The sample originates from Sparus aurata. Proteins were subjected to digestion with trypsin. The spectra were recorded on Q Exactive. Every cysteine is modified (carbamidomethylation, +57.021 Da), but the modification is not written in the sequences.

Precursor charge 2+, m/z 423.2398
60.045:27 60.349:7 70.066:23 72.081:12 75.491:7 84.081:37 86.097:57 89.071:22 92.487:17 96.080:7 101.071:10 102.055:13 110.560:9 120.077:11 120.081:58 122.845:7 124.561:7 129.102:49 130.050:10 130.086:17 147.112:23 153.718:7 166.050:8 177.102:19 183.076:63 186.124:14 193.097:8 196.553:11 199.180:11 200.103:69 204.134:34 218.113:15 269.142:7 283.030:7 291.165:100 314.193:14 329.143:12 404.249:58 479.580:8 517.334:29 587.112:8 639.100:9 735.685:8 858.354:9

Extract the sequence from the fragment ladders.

Precursor m/z 423.2398 at 2+ works out to 844.465 Da neutral mass.

Beginning at water plus a proton (19.018), read the y ions from the C-terminus:
y1 147.112: +128.094 = K
y2 204.134: +57.022 = G
y3 291.165: +87.031 = S
y4 404.249: +113.084 = L/I
y5 517.334: +113.085 = L/I
The last y ion falls 328.14 short of MH+, which corresponds to a gap that this step does not resolve

b-ion ladder, read starting at the N-terminus, from a single proton (1.007):
b1 130.050: +129.043 = possibly E
b3 329.143: +199.093 = possibly A + Q

Putting the steps together: [129.043 Da][199.093 Da]LLSGK. This is not a full sequence. I and L are not distinguished.

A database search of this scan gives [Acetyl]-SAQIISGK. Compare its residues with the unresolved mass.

- [Acetyl]-S: calculated 129.043, observed 129.043
- AQ: calculated 199.096, observed 199.093
Its calculated mass is 844.465 Da, and the precursor gives 844.465.

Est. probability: 99%
Peaks accounted for: 147.11 [y1] | 204.13 [y2] | 291.17 [y3] | 404.25 [y4] | 517.33 [y5] | 130.05 [b1] | 329.14 [b3] | 129.10 [y1-H2O] | 130.09 [y1-NH3] | 186.12 [y2-H2O] | 314.19 [y6-H2O++] | 183.08 [b2-H2O] | 102.06 [a1] | 200.10 [AQ internal] | 60.05 [Imm-S] | 84.08 [Imm-K-NH3] | 86.10 [Imm-L/I] | 101.07 [Imm-Q]